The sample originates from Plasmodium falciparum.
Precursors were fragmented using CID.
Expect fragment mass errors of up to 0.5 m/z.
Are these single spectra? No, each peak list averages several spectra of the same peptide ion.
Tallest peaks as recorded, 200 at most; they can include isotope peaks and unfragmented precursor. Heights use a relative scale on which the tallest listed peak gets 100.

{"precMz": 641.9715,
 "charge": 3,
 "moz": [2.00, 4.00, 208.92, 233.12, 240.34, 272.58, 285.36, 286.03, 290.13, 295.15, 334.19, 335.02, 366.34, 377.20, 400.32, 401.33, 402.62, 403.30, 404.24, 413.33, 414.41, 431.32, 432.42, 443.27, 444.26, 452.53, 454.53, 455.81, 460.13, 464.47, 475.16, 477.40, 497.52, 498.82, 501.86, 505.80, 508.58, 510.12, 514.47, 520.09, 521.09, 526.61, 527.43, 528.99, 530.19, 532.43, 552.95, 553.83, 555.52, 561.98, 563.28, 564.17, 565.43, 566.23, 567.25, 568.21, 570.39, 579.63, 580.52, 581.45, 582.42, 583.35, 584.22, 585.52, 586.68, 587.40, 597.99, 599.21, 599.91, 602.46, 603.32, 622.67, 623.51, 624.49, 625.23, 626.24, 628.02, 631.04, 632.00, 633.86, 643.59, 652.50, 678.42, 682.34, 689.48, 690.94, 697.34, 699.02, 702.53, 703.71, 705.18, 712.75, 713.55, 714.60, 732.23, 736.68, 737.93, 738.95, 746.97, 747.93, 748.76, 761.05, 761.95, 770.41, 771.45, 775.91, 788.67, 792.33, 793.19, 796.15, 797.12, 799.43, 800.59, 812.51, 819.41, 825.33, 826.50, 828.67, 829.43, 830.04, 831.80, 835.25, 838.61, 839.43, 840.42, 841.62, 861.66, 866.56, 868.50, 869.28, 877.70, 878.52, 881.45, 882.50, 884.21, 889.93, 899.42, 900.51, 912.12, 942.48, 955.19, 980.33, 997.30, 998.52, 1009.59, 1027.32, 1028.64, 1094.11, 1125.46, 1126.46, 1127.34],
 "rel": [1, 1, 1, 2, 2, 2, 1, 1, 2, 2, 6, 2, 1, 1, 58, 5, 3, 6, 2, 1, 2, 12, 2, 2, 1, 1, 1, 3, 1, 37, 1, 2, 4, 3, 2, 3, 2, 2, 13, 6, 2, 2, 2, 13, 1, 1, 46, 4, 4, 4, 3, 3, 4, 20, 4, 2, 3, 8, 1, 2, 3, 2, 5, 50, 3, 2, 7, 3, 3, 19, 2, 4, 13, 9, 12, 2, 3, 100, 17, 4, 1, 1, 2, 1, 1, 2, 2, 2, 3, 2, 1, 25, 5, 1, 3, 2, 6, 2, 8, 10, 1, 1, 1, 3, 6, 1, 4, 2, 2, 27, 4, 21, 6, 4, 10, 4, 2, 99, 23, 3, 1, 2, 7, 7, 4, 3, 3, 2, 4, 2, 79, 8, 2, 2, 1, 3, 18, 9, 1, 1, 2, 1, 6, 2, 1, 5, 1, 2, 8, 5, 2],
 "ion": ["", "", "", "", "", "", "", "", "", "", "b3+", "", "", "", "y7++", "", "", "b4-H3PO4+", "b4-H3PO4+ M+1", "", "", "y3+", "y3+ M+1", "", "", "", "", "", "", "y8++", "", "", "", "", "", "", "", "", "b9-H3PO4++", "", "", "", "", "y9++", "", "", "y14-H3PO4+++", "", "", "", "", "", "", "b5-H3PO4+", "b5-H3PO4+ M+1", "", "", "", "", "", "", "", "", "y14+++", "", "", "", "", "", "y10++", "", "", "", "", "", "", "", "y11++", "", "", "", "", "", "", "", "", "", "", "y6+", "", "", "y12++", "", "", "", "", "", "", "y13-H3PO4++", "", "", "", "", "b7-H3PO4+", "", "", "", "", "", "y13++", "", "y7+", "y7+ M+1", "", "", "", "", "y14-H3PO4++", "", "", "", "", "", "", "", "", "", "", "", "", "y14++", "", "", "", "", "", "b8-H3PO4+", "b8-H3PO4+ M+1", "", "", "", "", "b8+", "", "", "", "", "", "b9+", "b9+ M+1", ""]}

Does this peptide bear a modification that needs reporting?
Yes, the peptide carries phosphorylation on S4.

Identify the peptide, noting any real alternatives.
1) GIYS(ph)YGFEKPSAIQQR (confidence 0.99)

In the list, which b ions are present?
b3, b8 and b9.